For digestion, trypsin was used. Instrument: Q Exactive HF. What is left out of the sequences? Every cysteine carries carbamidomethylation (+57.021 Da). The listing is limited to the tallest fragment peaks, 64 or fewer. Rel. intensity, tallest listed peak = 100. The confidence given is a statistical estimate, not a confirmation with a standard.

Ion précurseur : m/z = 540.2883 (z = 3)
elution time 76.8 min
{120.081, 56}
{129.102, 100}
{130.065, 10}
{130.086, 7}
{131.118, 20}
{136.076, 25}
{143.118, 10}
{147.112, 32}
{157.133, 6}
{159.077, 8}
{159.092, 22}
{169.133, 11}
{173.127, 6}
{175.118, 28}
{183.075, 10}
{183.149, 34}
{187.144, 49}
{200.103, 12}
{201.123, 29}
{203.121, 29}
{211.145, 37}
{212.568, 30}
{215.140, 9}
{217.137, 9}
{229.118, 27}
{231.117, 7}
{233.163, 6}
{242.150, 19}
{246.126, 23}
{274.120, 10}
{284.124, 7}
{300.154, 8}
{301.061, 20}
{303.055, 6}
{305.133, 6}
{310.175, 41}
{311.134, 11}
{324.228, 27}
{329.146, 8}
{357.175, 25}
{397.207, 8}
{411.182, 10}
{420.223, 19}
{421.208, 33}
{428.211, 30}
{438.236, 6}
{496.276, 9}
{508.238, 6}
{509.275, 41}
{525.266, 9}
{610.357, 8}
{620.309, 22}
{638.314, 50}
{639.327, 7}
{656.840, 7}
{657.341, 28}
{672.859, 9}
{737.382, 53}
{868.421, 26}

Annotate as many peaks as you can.
147.112 is y1 | 310.175 is y2 | 438.236 is y3 | 509.275 is y4 | 638.314 is y5 | 737.382 is y6 | 868.421 is y7 | 242.150 is b2 | 357.175 is b3 | 428.211 is b4 | 525.266 is b5 | 129.102 is y1-H2O | 130.086 is y1-NH3 | 420.223 is y3-H2O | 421.208 is y3-NH3 | 411.182 is b4-NH3 | 508.238 is b5-NH3 | 284.124 is internal DAP | 300.154 is internal VEA | 311.134 is internal EAQ-H2O | 324.228 is internal PLL | 329.146 is internal EAQ | 397.207 is internal DAPL | 136.076 is imm(Y)

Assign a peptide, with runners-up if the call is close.
LQDAPLLMVEAQYK (confidence 99%)